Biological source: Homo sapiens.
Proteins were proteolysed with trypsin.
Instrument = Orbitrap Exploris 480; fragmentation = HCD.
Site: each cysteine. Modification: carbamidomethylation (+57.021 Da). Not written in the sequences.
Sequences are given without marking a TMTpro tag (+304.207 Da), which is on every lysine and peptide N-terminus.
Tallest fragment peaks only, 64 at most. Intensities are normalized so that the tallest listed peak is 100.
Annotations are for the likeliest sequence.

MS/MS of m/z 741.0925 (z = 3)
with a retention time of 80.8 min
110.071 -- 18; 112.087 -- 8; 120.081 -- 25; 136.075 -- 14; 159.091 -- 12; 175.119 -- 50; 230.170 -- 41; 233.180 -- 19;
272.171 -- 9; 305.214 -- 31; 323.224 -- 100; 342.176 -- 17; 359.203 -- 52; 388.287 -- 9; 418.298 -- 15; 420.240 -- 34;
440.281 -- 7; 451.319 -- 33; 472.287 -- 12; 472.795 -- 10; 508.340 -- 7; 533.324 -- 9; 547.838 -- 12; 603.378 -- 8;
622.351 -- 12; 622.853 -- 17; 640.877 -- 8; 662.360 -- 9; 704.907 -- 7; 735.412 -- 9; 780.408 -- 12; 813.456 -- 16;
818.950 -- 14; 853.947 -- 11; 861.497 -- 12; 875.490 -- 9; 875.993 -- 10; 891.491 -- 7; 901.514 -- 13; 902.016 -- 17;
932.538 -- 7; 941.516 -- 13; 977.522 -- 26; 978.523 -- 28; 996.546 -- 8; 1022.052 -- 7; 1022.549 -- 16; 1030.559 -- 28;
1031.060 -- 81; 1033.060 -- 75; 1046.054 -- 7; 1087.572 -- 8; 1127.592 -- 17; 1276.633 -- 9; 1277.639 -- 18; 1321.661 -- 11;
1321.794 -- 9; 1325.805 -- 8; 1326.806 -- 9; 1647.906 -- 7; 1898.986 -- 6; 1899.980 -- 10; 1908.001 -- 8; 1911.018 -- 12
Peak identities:
- immonium R-NH3, 112.087
- immonium W, 159.091
- y1, 175.119
- tag ion, 305.214
- y3-NH3, 342.176
- y3, 359.203
- b1, 420.240
- y4, 472.287
- b2, 533.324
- b4 2+, 547.838
- b5 2+, 640.877
- b3, 662.360
- b6 2+, 704.907
- prec-NH3 3+, 735.412
- y7, 813.456
- b8 2+, 818.950
- b9 2+, 875.490
- b9 2+ iso1, 875.993
- y12 2+, 901.514
- y12 2+ iso1, 902.016
- y8, 941.516
- y9, 1127.592
Peptide candidates:
1. DLEKWQNNLLPSR (near certain)
Mods: only the fixed ones; Calculated mass: 2220.2512 Da; Bonds covered: 10 of 12; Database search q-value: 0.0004; Source protein: Small ribosomal subunit protein uS8 (RPS15A, P62244); Protein's organism: Homo sapiens; Residues whose order the peaks leave open: P11-S12